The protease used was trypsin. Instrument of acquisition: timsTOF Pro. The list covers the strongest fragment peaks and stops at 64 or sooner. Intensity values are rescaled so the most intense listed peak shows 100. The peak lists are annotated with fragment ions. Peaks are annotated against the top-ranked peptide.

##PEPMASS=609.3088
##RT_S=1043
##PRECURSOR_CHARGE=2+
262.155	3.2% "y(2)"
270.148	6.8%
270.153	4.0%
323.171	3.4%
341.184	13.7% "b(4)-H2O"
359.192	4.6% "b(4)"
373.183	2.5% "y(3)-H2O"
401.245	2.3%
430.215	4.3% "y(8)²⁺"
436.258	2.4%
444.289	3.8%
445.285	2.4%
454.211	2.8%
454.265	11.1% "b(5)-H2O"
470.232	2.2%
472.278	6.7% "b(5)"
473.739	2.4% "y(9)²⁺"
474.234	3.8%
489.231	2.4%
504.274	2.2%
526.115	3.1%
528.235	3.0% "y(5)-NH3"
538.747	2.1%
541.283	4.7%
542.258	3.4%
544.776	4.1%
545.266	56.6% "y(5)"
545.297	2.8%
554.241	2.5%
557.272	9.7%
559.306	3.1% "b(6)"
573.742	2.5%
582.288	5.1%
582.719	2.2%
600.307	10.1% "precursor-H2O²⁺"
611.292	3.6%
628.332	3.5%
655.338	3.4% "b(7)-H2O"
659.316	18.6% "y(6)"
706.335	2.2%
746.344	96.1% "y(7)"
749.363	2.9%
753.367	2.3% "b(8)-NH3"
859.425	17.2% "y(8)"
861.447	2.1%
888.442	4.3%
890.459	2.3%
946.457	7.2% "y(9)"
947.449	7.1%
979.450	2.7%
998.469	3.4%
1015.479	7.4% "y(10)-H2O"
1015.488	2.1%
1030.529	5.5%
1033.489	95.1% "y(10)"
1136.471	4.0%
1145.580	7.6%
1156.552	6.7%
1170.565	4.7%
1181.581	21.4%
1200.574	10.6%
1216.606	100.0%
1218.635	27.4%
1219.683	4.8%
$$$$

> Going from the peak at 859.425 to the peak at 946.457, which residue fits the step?
Delta = 87.032; match: serine (S) (residue mass 87.032).

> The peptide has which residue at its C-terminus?
It is arginine (R).

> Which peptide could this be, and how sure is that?
AISSLSNPGESR, 99%

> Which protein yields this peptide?
Membrane spanning 4-domains A3 (MS4A3, A0AAA9SND7), residues 238 to 249.

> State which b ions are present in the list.
b4, b5 and b6.

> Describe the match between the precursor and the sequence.
From the calculated m/z, 609.3097, an error of -1.4 ppm follows.

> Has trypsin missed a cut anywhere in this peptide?
No missed cleavages.